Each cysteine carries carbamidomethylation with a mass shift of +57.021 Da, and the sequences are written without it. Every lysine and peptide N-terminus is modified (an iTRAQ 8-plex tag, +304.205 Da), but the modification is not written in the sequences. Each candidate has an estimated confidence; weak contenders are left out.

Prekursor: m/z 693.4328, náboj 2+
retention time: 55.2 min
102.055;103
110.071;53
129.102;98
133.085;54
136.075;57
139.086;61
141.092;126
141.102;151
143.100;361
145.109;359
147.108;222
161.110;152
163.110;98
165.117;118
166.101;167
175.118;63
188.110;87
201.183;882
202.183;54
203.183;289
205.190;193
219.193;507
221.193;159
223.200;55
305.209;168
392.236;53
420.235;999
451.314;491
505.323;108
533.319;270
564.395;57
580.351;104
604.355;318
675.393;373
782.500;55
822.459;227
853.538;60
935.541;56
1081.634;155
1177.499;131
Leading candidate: DIAAFIK
Est. probability: 99%
Modified residues: only the fixed ones; Calculated mass: 1384.8540 Da; Precursor error: -2.1 ppm; Explained intensity: 39%; Cleavages seen: 6 of 6; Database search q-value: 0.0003
Peak identities:
  305.21 intact tag
  420.24 b(1)
  451.31 y(1)
  505.32 a(2)
  533.32 b(2)
  564.40 y(2)
  604.36 b(3)
  675.39 b(4)
  782.50 y(4)
  822.46 b(5)
  853.54 y(5)
  935.54 b(6)

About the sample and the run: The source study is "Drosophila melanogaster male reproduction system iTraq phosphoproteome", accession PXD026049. In terms of species, the sample is from Drosophila melanogaster. Sample details: material: male reproductive system (testis, accessory gland, ejaculatory duct, ejaculatory bulb); extract: TiO2 phosphopeptide enrichment; mixed conditions: Wolbachia wMel-infected and uninfected males, 3 replicates each. Digestion enzyme: trypsin. Spectra were recorded on Q Exactive HF using HCD fragmentation.